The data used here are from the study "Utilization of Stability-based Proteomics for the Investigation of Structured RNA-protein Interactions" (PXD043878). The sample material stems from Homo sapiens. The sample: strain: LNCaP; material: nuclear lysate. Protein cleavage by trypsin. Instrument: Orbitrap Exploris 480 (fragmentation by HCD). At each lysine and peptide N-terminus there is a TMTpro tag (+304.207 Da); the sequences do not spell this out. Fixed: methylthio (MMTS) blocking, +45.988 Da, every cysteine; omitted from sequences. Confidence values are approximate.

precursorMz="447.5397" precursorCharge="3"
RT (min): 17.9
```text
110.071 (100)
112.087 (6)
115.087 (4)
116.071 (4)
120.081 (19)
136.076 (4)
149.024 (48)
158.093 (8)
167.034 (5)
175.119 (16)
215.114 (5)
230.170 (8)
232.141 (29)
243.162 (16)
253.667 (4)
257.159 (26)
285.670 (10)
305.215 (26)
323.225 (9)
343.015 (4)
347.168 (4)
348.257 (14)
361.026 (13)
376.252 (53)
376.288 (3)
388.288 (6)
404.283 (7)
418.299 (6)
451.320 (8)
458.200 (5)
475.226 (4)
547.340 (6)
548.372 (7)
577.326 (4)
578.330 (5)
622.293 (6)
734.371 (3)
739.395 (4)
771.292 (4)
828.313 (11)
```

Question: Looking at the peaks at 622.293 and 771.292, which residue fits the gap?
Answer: Gap: 148.999 | Match: cysteine (C) with methylthio (MMTS) blocking | Residue mass: 148.997

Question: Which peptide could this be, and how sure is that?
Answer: AHGCFQDGR
Probability: 0.99
Other contenders: none

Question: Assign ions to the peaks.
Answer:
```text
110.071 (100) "imm H"
112.087 (6) "imm R-NH3"
115.087 (4) "?"
116.071 (4) "?"
120.081 (19) "imm F"
136.076 (4) "?"
149.024 (48) "?"
158.093 (8) "y1-NH3"
167.034 (5) "?"
175.119 (16) "y1"
215.114 (5) "y2-NH3"
230.170 (8) "?"
232.141 (29) "y2"
243.162 (16) "?"
253.667 (4) "?"
257.159 (26) "b2^2"
285.670 (10) "b3^2"
305.215 (26) "whole tag"
323.225 (9) "?"
343.015 (4) "?"
347.168 (4) "y3"
348.257 (14) "a1"
361.026 (13) "?"
376.252 (53) "b1"
376.288 (3) "?"
388.288 (6) "?"
404.283 (7) "?"
418.299 (6) "?"
451.320 (8) "?"
458.200 (5) "y4-NH3"
475.226 (4) "y4"
547.340 (6) "?"
548.372 (7) "?"
577.326 (4) "?"
578.330 (5) "?"
622.293 (6) "y5"
734.371 (3) "?"
739.395 (4) "?"
771.292 (4) "y6"
828.313 (11) "y7"
```